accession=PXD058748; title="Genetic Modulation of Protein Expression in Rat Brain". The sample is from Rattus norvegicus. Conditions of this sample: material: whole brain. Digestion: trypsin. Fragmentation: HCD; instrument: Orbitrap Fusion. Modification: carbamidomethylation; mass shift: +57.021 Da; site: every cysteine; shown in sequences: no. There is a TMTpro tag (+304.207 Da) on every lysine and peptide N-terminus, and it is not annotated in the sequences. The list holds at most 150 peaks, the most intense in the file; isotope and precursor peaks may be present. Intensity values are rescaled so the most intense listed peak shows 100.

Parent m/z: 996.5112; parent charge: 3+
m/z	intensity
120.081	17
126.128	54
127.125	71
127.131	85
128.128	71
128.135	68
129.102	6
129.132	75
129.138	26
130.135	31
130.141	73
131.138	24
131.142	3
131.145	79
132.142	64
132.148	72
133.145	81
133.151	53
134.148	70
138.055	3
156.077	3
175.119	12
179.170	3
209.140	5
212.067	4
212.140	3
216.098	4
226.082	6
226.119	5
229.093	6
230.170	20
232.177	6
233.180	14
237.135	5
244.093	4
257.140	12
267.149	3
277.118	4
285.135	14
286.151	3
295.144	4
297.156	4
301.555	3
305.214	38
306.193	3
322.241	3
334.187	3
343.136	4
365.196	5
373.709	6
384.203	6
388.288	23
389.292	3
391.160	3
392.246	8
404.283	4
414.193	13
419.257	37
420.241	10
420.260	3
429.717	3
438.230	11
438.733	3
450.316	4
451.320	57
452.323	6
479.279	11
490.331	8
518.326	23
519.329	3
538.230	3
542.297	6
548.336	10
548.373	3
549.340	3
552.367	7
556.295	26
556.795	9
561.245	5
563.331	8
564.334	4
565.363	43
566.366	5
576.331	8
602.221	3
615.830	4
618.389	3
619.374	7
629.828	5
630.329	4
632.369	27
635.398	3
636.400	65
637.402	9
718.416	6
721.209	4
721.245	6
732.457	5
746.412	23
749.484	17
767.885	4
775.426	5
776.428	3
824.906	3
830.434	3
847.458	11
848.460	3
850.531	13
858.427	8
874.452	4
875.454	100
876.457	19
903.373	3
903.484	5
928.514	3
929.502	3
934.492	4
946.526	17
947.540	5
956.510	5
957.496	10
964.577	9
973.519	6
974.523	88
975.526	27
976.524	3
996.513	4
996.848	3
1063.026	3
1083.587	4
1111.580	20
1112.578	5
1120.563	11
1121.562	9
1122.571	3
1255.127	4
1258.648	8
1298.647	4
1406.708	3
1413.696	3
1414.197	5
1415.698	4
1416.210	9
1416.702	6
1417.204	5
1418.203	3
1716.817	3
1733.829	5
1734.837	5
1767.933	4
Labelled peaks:
* 451.320 = y1
* 565.363 = y2
* 636.400 = y3
* 749.484 = y4
* 850.531 = y5
* 964.577 = y6
* 419.257 = b1
* 518.326 = b2
* 632.369 = b3
* 746.412 = b4
* 875.454 = b5
* 974.523 = b6
* 1111.580 = b7
* 556.295 = b7++
* 1258.648 = b8
* 629.828 = b8++
* 767.885 = b10++
* 824.906 = b11++
* 548.336 = y2-NH3
* 618.389 = y3-H2O
* 619.374 = y3-NH3
* 732.457 = y4-NH3
* 858.427 = b5-NH3
* 956.510 = b6-H2O
* 957.496 = b6-NH3
* 490.331 = a2
* 718.416 = a4
* 847.458 = a5
* 946.526 = a6
* 1083.587 = a7
* 996.513 = parent+++
* 209.140 = internal VH-CO
* 216.098 = internal NT
* 226.082 = internal NE-H2O
* 229.093 = internal NN
* 237.135 = internal VH
* 244.093 = internal NE
* 257.140 = internal HF-CO
* 267.149 = internal FF-CO
* 277.118 = internal FE
* 285.135 = internal HF
* 295.144 = internal FF
* 343.136 = internal NNN
* 384.203 = internal VHF
* 391.160 = internal FEN
* 538.230 = internal FFEN
* 561.245 = internal HFFE
* 120.081 = imm(F)
* 305.214 = whole tag
* 126.128 = tag reporter
* 127.125 = tag reporter
* 127.131 = tag reporter
* 128.128 = tag reporter
* 128.135 = tag reporter
* 129.132 = tag reporter
* 129.138 = tag reporter
* 130.135 = tag reporter
* 130.141 = tag reporter
* 131.138 = tag reporter
* 131.142 = tag reporter
* 131.145 = tag reporter
* 132.142 = tag reporter
* 132.148 = tag reporter
* 133.145 = tag reporter
* 133.151 = tag reporter
* 134.148 = tag reporter
* 420.260 = b1 13C
* 452.323 = y1 13C
* 519.329 = b2 13C
* 549.340 = y2-NH3 13C
* 556.795 = b7++ 13C
* 566.366 = y2 13C
* 630.329 = b8++ 13C
* 637.402 = y3 13C
* 848.460 = a5 13C
* 876.457 = b5 13C
* 975.526 = b6 13C
* 976.524 = b6 13C2
* 996.848 = parent+++ 13C
* 1112.578 = b7 13C
Best hit: NVNNEVHFFENNNFNTIANK
Certainty: 99%
Chemical formula: C120[13C]14H201N33[15N]4O40
Theoretical neutral mass: 2986.5183 Da
Explained intensity: 83%
Cleavages seen: 16 of 19
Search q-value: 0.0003
Taxon: Rattus norvegicus